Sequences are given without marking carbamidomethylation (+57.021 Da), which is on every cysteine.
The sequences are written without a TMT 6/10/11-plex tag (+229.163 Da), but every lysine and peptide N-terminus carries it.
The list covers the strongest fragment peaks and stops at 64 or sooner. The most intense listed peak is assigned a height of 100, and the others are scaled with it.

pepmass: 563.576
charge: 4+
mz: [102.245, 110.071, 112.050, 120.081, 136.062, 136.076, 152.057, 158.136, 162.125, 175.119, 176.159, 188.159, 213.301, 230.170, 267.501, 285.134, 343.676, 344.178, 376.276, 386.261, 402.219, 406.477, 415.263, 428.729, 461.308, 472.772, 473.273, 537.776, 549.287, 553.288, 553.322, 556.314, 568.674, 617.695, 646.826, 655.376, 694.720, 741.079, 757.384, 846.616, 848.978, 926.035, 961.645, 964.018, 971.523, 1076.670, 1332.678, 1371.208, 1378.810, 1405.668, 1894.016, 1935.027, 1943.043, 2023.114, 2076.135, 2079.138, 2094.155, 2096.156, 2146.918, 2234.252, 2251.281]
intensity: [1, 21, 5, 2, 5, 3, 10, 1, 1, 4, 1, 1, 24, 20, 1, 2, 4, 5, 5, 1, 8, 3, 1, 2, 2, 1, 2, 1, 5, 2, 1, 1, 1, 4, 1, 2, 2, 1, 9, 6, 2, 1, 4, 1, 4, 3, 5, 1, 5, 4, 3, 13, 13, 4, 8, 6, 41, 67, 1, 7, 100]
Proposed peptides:
#1 GN[+0.9840]FHAVYRDDLKK	fairly confident
Modified residues: deamidation on N2; Elemental formula: C94[13C]12H166N23[15N]3O27; Share of listed intensity explained: 43%; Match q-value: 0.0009; Organism: Homo sapiens; Precursor neutral mass: 2250.275 Da; Residues the ladder does not order: G1-N2, Y7-R8, L11-K12
Explained peaks:
immonium H	110.07
immonium F	120.08
immonium Y	136.08
whole tag	230.17
b4++	343.68
y1	376.28
b2	402.22
b6++	428.73
b3	549.29
b5	757.38
y3	846.62
y4	961.65
y5	1076.67
y7-NH3	1378.81
b10	1405.67
p	2251.28

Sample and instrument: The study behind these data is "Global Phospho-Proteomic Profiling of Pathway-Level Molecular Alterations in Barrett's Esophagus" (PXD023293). The sample derives from Homo sapiens. The sample: material: esophageal biopsy; multiplexed: Barrett's esophagus, paired adjacent normal and non-Barrett's control biopsies. Protease used: trypsin. The instrument was Q Exactive HF-X. Fragments with a clear isotope pattern were recalculated as singly charged ions.